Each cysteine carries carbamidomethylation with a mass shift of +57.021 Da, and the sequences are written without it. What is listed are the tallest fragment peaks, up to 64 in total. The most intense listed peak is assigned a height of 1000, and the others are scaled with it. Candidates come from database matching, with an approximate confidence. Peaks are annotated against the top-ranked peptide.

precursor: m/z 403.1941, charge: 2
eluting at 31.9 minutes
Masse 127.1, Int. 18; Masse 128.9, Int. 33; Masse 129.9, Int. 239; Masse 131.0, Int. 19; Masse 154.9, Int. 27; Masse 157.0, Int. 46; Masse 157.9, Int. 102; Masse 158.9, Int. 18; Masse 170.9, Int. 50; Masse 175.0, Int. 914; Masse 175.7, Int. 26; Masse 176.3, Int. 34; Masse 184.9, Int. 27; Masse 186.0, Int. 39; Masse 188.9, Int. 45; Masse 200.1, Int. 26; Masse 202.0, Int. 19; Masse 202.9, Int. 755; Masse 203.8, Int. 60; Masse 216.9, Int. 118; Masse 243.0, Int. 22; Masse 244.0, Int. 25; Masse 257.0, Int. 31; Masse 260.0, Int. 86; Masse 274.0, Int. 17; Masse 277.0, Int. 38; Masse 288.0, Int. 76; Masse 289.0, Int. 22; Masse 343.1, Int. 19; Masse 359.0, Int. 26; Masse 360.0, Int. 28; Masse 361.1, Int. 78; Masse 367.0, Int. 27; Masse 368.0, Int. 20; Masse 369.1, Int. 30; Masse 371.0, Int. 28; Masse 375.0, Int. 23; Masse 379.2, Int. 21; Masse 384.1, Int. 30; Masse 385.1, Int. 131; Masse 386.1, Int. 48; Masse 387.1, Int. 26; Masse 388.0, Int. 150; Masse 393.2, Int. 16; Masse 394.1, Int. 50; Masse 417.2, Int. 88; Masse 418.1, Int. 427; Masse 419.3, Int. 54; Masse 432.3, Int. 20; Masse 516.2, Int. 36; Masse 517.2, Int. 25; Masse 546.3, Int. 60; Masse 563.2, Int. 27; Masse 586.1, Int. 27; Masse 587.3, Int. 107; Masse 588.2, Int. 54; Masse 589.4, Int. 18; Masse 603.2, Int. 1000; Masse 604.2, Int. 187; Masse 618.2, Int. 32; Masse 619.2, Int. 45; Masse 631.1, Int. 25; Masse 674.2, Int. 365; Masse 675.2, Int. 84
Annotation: 157.0 [y1-H2O], 157.9 [y1-NH3], 175.0 [a2 or y1], 184.9 [b2-H2O], 202.9 [b2], 260.0 [b3], 343.1 [y2-H2O], 360.0 [a4], 361.1 [y2], 371.0 [b4-NH3], 388.0 [b4], 417.2 [a5], 418.1 [y3], 546.3 [y4], 586.1 [y5-NH3], 603.2 [y5], 604.2 [y5 iso1], 631.1 [b6], 674.2 [y6], 675.2 [y6 iso1]
Match: MAGQGWR (firm, 99%)
Modifications: none; Theoretical neutral mass: 804.3701 Da; Error: +4.4 ppm; Explained intensity: 71%; Backbone bonds with an ion: 6 of 6; From protein: Acyl-coenzyme A dehydrogenase (fadE, Q8X7R2); Protein's organism: Escherichia coli

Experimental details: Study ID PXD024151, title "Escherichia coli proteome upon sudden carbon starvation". Origin (species): Escherichia coli. Sample details: material: cells. The digesting enzyme was trypsin. Instrument and fragmentation method: LTQ Orbitrap Elite, CID. MS2 resolution: low (0.5 m/z tolerance).